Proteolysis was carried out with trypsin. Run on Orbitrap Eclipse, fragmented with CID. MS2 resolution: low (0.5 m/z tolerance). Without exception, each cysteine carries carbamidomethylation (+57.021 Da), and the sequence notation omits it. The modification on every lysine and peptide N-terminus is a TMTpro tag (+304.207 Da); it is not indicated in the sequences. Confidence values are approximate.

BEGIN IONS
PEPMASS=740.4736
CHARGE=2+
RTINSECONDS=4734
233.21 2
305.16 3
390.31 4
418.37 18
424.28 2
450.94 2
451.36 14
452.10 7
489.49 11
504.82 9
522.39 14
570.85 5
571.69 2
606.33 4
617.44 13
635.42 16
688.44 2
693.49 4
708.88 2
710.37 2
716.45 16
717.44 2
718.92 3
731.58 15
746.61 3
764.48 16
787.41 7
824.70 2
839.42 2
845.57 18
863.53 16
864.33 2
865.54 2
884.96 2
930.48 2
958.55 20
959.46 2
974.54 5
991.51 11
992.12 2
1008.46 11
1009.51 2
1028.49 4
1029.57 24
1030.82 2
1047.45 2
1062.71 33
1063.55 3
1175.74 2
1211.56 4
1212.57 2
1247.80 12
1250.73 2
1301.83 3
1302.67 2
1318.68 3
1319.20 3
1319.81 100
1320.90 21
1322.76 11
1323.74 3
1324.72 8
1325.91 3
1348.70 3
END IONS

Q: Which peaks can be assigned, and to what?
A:
| m/z | ion |
|---|---|
| 451.36 | y1 +K |
| 522.39 | y2 +A |
| 635.42 | y3 +L |
| 764.48 | y4 +E |
| 863.53 | y5 +V |
| 991.51 | y6 +Q |
| 1062.71 | y7 +A |
| 418.37 | b1 +L |
| 489.49 | b2 +A |
| 617.44 | b3 +Q |
| 716.45 | b4 +V |
| 845.57 | b5 +E |
| 958.55 | b6 +L |
| 1029.57 | b7 +A |
| 746.61 | y4-H2O |
| 974.54 | y6-NH3 |
| 390.31 | a1 |
| 731.58 | prec-H2O++ |
| 717.44 | b4 isotope |
| 959.46 | b6 isotope |
| 1063.55 | y7 isotope |

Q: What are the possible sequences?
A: LAQVELAK (confident)

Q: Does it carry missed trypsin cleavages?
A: Zero.

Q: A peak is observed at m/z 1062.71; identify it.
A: The peak at m/z 1062.71 belongs to y7, i.e. the last 7 residues (AQVELAK), charge 1+.

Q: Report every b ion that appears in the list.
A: b1, b2, b3, b4, b5, b6 and b7.